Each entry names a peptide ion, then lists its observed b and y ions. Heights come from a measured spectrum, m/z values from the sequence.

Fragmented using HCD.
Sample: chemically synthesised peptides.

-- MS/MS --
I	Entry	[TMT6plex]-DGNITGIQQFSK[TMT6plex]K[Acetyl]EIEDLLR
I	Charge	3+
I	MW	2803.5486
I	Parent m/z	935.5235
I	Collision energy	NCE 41
175.119, 77.0 (y1)
288.203, 8.0 (y2)
345.197, 37.0 (b1)
401.287, 100.0 (y3)
402.219, 13.0 (b2)
516.262, 69.0 (b3)
629.346, 34.0 (b4)
645.357, 8.0 (y5)
707.927, 3.0 (y9++)
730.393, 30.0 (b5)
751.443, 5.0 (y10++)
758.441, 20.0 (y6)
787.415, 67.0 (b6)
824.977, 4.0 (y11++)
874.491, 5.0 (b12++)
887.483, 10.0 (y7)
889.006, 3.0 (y12++)
900.499, 25.0 (b7)
953.036, 3.0 (y13++)
959.544, 5.0 (b13++)
1024.065, 5.0 (b14++)
1028.557, 16.0 (b8)
1057.589, 13.0 (y8)
1080.607, 3.0 (b15++)
1088.612, 4.0 (y16++)
1156.616, 8.0 (b9)
1202.642, 6.0 (b17++)
1303.684, 3.0 (b10)
1390.716, 5.0 (b11)
1501.879, 4.0 (y10)

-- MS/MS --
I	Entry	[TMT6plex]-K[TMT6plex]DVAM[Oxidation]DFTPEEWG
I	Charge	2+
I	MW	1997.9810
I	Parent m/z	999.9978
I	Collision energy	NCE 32
262.119, 21.0 (y2)
391.161, 8.0 (y3)
520.204, 2.0 (y4)
567.815, 100.0 (b6++)
587.428, 19.0 (b1)
617.257, 67.0 (y5)
641.349, 57.0 (b7++)
691.873, 96.0 (b8++)
702.455, 43.0 (b2)
740.400, 5.0 (b9++)
801.523, 19.0 (b3)
804.921, 40.0 (b10++)
869.442, 41.0 (b11++)
872.561, 22.0 (b4)
962.482, 3.0 (b12++)
1019.596, 4.0 (b5)
1134.623, 21.0 (b6)
1281.691, 15.0 (b7)
1382.739, 30.0 (b8)
1608.834, 2.0 (b10)

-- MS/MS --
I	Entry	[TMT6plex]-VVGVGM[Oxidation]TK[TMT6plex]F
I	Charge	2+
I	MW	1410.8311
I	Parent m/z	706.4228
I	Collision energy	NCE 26
329.239, 100.0 (b1)
428.307, 73.0 (b2)
485.328, 23.0 (b3)
523.344, 25.0 (y2)
542.307, 12.0 (y8++)
584.397, 60.0 (b4)
623.883, 70.0 (b8++)
624.392, 43.0 (y3)
641.418, 11.0 (b5)
771.427, 6.0 (y4)
828.449, 47.0 (y5)
927.517, 8.0 (y6)
984.539, 84.0 (y7)
1083.607, 95.0 (y8)

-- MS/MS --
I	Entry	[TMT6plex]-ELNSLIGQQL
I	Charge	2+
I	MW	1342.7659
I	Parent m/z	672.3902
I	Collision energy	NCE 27
260.160, 40.0 (y2)
359.213, 1.0 (b1)
388.219, 3.0 (y3)
445.241, 11.0 (y4)
472.297, 2.0 (b2)
558.325, 8.0 (y5)
586.340, 6.0 (b3)
673.372, 16.0 (b4)
786.456, 71.0 (b5)
899.540, 100.0 (b6)
956.561, 23.0 (b7)
1084.620, 37.0 (b8)

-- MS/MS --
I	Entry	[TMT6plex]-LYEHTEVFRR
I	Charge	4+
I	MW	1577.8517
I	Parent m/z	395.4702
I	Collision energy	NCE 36
166.114, 1.0 (y2++)
175.119, 57.0 (y1)
289.182, 20.0 (y4++)
315.507, 6.0 (y7+++)
331.220, 2.0 (y2)
343.254, 100.0 (b1)
353.703, 15.0 (y5++)
386.713, 14.0 (b4++)
404.227, 62.0 (y6++)
437.237, 4.0 (b5++)
468.921, 2.0 (b9+++)
472.757, 17.0 (y7++)
506.318, 59.0 (b2)
537.278, 5.0 (y8++)
551.293, 2.0 (b7++)
577.357, 5.0 (y4)
618.810, 6.0 (y9++)
635.360, 45.0 (b3)
706.399, 3.0 (y5)
772.419, 3.0 (b4)
807.447, 3.0 (y6)

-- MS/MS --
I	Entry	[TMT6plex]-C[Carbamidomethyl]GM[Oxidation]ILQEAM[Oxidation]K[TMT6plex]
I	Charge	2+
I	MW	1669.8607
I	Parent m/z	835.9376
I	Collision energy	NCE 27
376.276, 85.0 (y1)
390.201, 100.0 (b1)
447.222, 25.0 (b2)
523.311, 35.0 (y2)
594.258, 30.0 (b3)
594.348, 61.0 (y3)
707.342, 42.0 (b4)
723.391, 39.0 (y4)
820.426, 53.0 (b5)
851.449, 49.0 (y5)
948.484, 24.0 (b6)
964.534, 32.0 (y6)
1148.564, 10.0 (b8)
1281.674, 9.0 (y9)
1295.599, 9.0 (b9)

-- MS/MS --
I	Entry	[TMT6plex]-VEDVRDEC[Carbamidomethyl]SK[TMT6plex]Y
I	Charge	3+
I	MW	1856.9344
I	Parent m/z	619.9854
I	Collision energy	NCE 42
182.081, 5.0 (y1)
329.239, 14.0 (b1)
458.281, 18.0 (b2)
472.256, 6.0 (b6++)
539.339, 11.0 (y2)
573.308, 100.0 (b3)
626.371, 14.0 (y3)
643.324, 54.0 (y8++)
672.377, 10.0 (b4)
786.402, 16.0 (y4)
915.444, 8.0 (y5)
1030.471, 15.0 (y6)
1319.610, 4.0 (b9)
1529.710, 5.0 (y10)